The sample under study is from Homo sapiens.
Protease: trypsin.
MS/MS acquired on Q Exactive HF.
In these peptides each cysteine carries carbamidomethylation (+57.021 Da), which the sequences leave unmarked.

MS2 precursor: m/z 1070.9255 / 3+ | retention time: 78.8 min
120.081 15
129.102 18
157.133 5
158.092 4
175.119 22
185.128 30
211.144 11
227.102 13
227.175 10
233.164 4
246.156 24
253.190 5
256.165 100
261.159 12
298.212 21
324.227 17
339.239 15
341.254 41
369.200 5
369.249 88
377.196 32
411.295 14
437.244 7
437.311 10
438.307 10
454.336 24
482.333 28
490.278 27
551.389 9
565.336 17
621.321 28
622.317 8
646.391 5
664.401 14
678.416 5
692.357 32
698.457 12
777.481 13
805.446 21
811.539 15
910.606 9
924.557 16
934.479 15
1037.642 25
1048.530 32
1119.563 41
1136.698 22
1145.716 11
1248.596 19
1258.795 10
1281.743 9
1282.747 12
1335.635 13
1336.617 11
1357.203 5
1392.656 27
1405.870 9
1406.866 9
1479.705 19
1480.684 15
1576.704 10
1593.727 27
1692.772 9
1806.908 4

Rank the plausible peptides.
1) LAALLPEPLKVIFLVNSGSEANELAMLMAR (confident)

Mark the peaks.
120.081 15 F immonium
129.102 18 ?
157.133 5 a2
158.092 4 y1-17
175.119 22 y1
185.128 30 b2
211.144 11 internal-LP
227.102 13 internal-PE
227.175 10 internal-LL
233.164 4 internal-IF-28
246.156 24 y2
253.190 5 ?
256.165 100 b3
261.159 12 internal-IF
298.212 21 internal-ALL
324.227 17 internal-LLP
339.239 15 internal-PLK
341.254 41 a4
369.200 5 ?
369.249 88 b4
377.196 32 y3
411.295 14 ?
437.244 7 ?
437.311 10 ?
438.307 10 internal-PLKV
454.336 24 a5
482.333 28 b5
490.278 27 y4
551.389 9 internal-PLKVI
565.336 17 internal-PEPLK
621.321 28 y5
622.317 8 ?
646.391 5 ?
664.401 14 internal-PEPLKV
678.416 5 ?
692.357 32 y6
698.457 12 internal-PLKVIF
777.481 13 ?
805.446 21 y7
811.539 15 ?
910.606 9 ?
924.557 16 ?
934.479 15 y8
1037.642 25 ?
1048.530 32 y9
1119.563 41 y10
1136.698 22 ?
1145.716 11 b11
1248.596 19 y11
1258.795 10 b12
1281.743 9 ?
1282.747 12 ?
1335.635 13 y12
1336.617 11 ?
1357.203 5 ?
1392.656 27 y13
1405.870 9 b13
1406.866 9 b13 isotope
1479.705 19 y14
1480.684 15 ?
1576.704 10 y15-17
1593.727 27 y15
1692.772 9 ?
1806.908 4 ?